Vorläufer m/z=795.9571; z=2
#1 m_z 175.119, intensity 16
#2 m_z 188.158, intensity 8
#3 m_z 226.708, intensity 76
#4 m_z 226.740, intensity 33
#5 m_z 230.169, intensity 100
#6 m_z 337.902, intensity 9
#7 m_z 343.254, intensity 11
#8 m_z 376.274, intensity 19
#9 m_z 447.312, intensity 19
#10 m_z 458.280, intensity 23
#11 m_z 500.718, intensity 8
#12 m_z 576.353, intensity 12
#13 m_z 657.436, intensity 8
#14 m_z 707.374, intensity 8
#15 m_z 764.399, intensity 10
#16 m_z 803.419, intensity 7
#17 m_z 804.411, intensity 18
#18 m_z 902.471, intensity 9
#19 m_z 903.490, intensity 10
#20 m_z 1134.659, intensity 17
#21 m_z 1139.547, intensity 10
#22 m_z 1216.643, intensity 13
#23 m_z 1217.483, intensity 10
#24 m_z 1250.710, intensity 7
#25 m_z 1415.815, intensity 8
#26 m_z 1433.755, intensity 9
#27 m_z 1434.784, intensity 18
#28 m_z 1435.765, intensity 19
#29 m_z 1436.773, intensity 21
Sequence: (+229.16)-LDSSGNVIEAK(+229.16), near certain, 99%
Modified residues: a TMT 6/10/11-plex tag on the N-terminus and a TMT 6/10/11-plex tag on K11 | Molecular formula: C63[13C]8H121N15[15N]2O23 | Precursor mass error: -2.1 ppm | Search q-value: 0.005 | Observed mass: 1589.900 Da | Stretches of unproven order: S3-V7
Explained peaks:
- y1+, 376.274
- y2+, 447.312
- y3+, 576.353
- b1+, 343.254
- b2+, 458.280
- b7+, 902.471
- intact tag, 230.169
- b7+ isotope, 903.490

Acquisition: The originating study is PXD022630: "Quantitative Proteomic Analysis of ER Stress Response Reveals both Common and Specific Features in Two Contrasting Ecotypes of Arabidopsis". The sample under study is from Arabidopsis thaliana. The proteins were cleaved with trypsin. MS/MS on Q Exactive, fragmentation by HCD.